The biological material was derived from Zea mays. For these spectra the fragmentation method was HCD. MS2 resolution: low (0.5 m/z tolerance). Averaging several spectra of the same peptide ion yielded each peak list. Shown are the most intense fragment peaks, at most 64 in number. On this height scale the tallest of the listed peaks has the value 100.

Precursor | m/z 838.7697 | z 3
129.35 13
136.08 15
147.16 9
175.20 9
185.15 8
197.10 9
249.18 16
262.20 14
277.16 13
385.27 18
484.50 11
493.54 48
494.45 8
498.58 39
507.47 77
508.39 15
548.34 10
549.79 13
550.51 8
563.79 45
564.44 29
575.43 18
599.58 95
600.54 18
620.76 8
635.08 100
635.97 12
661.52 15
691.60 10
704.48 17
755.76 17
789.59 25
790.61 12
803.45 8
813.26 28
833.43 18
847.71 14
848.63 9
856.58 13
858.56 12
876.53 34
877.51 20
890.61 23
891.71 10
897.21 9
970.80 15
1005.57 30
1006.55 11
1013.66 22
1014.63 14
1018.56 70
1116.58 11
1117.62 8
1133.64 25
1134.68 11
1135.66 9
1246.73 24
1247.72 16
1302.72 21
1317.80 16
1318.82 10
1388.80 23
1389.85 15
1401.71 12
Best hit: RIDYLQSHLAALQDSVESGANVK
Estimated confidence: 0.99
Other candidates: -
Mods: none; Explained intensity: 68%; Backbone bonds with an ion: 16 of 22
Annotation: immonium Y = 136.08, y(1) = 147.16, b(3) = 385.27, b(8)²⁺ = 507.47, b(4) = 548.34, b(9)²⁺ = 563.79, y(6) = 575.43, b(10)²⁺ = 599.58, b(11)²⁺ = 635.08, b(5) = 661.52, b(12)²⁺ = 691.60, y(7) = 704.48, b(13)²⁺ = 755.76, b(6) = 789.59, b(6) isotope = 790.61, y(8) = 803.45, b(14)²⁺ = 813.26, b(15)-H2O²⁺ = 847.71, b(15)²⁺ = 856.58, b(7)-H2O = 858.56, b(7) = 876.53, b(7) isotope = 877.51, y(9) = 890.61, y(9) isotope = 891.71, b(16)-H2O²⁺ = 897.21, b(17)²⁺ = 970.80, y(10) = 1005.57, y(10) isotope = 1006.55, b(8) = 1013.66, b(8) isotope = 1014.63, y(11)-NH3 = 1116.58, y(11)-NH3 isotope = 1117.62, y(11) = 1133.64, y(11) isotope = 1134.68, y(12) = 1246.73, y(12) isotope = 1247.72, y(13) = 1317.80, y(13) isotope = 1318.82, y(14) = 1388.80, y(14) isotope = 1389.85